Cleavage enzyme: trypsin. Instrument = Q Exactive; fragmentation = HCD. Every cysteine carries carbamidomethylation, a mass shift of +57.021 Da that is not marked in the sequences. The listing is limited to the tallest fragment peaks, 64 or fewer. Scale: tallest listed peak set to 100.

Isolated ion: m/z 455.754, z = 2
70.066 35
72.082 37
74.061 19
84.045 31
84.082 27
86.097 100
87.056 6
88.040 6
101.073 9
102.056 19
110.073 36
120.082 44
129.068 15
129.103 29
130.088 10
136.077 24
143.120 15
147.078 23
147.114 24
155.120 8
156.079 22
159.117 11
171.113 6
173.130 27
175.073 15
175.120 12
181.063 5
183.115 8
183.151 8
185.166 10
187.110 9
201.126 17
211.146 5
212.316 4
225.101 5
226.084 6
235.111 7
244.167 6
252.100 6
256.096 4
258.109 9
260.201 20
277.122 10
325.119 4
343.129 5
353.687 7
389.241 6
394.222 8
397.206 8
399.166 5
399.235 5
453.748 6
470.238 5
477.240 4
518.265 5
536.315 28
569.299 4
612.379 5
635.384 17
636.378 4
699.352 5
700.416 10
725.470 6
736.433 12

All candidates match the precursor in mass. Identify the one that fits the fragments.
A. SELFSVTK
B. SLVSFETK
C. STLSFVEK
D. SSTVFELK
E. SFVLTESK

D (SSTVFELK).

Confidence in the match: 0.99
Peaks accounted for: 86.097 imm L/I, 120.082 imm F, 72.082 imm V, 84.045 imm E-H2O, 129.103 y1-H2O+, 536.315 y4+, 84.082 imm K-NH3, 147.114 y1+, 147.078 a2+, 260.201 y2+, 102.056 imm E, 74.061 imm T, 635.384 y5+, 175.073 b2+, 736.433 y6+, 130.088 y1-NH3+, 258.109 b3-H2O+, 389.241 y3+, 477.240 int TVFE